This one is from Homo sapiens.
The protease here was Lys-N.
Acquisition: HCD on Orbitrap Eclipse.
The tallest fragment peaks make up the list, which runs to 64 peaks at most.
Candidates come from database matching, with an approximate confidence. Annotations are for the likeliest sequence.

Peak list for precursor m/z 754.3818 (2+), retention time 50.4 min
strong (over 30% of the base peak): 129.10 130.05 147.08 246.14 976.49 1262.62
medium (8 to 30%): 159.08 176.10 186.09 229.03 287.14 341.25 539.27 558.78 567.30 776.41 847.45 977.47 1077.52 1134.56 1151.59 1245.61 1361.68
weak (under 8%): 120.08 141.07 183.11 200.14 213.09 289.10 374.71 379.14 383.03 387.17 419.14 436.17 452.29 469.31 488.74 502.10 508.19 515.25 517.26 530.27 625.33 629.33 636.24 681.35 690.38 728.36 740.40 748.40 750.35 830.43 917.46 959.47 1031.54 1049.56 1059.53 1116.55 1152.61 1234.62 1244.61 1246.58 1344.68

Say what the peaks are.
147.08 -> y1 +Q | 246.14 -> y2 +V | 341.25 -> b3 +KVI | 469.31 -> b4 +Q | 776.41 -> b6 +C(+57.02)F | 847.45 -> b7 +A | 976.49 -> b8 +E | 539.27 -> b9++ +T | 1134.56 -> b10 +G | 1262.62 -> b11 +Q | 1361.68 -> b12 +V | 681.35 -> b12++ | 130.05 -> y1-NH3 | 515.25 -> y5-NH3 | 452.29 -> b4-NH3 | 830.43 -> b7-NH3 | 959.47 -> b8-NH3 | 1059.53 -> b9-H2O | 530.27 -> b9-H2O++ | 1116.55 -> b10-H2O | 558.78 -> b10-H2O++ | 1244.61 -> b11-H2O | 1245.61 -> b11-NH3 | 1234.62 -> a11 | 141.07 -> int TG-H2O | 159.08 -> int TG | 186.09 -> int GQ | 287.14 -> int TGQ | 289.10 -> int QC(+57.02) | 379.14 -> int C(+57.02)FA | 508.19 -> int C(+57.02)FAE | 120.08 -> F immonium

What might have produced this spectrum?
KVIQC(+57.02)FAETGQVQ (prob. 99%)